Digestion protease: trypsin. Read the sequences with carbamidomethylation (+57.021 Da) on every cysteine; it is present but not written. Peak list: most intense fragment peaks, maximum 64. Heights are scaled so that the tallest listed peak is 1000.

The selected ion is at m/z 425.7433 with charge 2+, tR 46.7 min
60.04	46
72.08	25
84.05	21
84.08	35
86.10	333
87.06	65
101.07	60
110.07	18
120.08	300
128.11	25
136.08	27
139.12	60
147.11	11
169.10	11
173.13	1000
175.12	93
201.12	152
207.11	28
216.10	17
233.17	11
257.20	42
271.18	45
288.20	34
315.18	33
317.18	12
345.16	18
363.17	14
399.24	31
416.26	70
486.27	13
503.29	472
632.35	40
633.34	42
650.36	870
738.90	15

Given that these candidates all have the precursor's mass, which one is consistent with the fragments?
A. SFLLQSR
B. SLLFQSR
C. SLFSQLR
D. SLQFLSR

C; SLFSQLR.

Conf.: 0.99
Fragment matches:
m/z 60.04: a1
m/z 84.05: Imm-Q-NH3
m/z 86.10: Imm-L/I
m/z 101.07: Imm-Q
m/z 120.08: Imm-F
m/z 173.13: a2
m/z 175.12: y1
m/z 201.12: b2
m/z 216.10: internal SQ
m/z 271.18: y2-NH3
m/z 288.20: y2
m/z 317.18: y5-NH3 2+
m/z 345.16: internal FSQ-H2O
m/z 363.17: internal FSQ
m/z 399.24: y3-NH3
m/z 416.26: y3
m/z 486.27: y4-NH3
m/z 503.29: y4
m/z 632.35: y5-H2O
m/z 633.34: y5-NH3
m/z 650.36: y5